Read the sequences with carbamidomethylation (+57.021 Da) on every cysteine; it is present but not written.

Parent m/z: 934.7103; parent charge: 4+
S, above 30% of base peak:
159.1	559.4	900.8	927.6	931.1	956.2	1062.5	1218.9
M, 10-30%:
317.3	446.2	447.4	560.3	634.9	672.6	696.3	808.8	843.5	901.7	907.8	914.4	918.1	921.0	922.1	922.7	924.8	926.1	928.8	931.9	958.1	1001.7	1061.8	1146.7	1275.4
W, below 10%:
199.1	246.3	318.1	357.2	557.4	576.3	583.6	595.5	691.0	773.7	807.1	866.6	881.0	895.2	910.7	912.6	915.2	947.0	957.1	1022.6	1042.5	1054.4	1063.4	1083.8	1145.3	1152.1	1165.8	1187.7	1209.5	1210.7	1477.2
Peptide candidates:
- VREIVNESADFATHDPEPDPSELWTDILLEARA, 90%
Precursor mass error: +1.5 ppm
Species: Methylorubrum extorquens
Observed mass: 3734.812 Da
Peak labels: [(159.1, "immonium W"), (246.3, "y(2)"), (317.3, "y(3)"), (446.2, "y(4)"), (557.4, "b(10)^2"), (559.4, "y(5)"), (672.6, "y(6)"), (900.8, "y(8)"), (901.7, "y(8) iso1"), (912.6, "b(24)^3"), (927.6, "b(8)"), (928.8, "b(8) iso1"), (947.0, "b(17)-H2O^2"), (956.2, "b(17)^2"), (1001.7, "y(9)"), (1022.6, "b(27)^3"), (1145.3, "b(21)-H2O^2"), (1187.7, "y(10)"), (1218.9, "b(22)^2"), (1275.4, "b(23)^2")]

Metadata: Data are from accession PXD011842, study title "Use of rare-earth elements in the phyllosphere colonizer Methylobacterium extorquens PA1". The sample analysed here came from Methylorubrum extorquens PA1. Experimental condition: strain: PA1; material: bacterial cells; setting: in planta (Arabidopsis thaliana phyllosphere). The digestion used trypsin. These are HCD spectra acquired on Orbitrap Fusion. Fragment masses are of low resolution, good to about 0.5 m/z.